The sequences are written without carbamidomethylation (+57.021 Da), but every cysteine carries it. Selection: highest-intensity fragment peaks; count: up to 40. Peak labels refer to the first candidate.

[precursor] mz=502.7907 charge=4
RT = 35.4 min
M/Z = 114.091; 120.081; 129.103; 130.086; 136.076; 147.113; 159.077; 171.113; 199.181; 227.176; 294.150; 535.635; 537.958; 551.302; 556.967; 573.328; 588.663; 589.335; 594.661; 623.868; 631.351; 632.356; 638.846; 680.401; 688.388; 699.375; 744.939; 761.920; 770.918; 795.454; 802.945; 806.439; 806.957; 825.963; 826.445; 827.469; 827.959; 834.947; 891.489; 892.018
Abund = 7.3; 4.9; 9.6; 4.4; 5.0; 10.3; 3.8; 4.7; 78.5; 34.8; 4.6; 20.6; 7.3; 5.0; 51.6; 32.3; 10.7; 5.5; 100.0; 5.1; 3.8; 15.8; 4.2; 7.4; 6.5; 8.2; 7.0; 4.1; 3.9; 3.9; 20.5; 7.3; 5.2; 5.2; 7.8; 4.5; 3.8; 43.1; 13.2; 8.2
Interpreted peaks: 594.661 -> y15+++, 199.181 -> a2, 556.967 -> y14+++, 834.947 -> y14++, 227.176 -> b2, 802.945 -> y14-CH4SO++, 632.356 -> y16+++, 891.489 -> y15++, 147.113 -> y1, 129.103 -> y1-H2O, 699.375 -> y11++, 537.958 -> y13+++, 806.439 -> y13++, 171.113 -> internal LG, 294.150 -> y2, 130.086 -> y1-NH3, 159.077 -> internal GT
Match: LLLGTLHLPRRTVDEM(ox)K - 90%
Backbone bonds with an ion: 7 of 16
From protein: Negative elongation factor A (NELFA, Q9H3P2)
Position in protein: 56-72
Species: Homo sapiens
Precursor neutral mass: 2007.134 Da
Stretches of unproven order: T5-L6, H7-E15

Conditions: The specimen is from Homo sapiens. Proteins were subjected to digestion with trypsin. Fragmentation was done with HCD.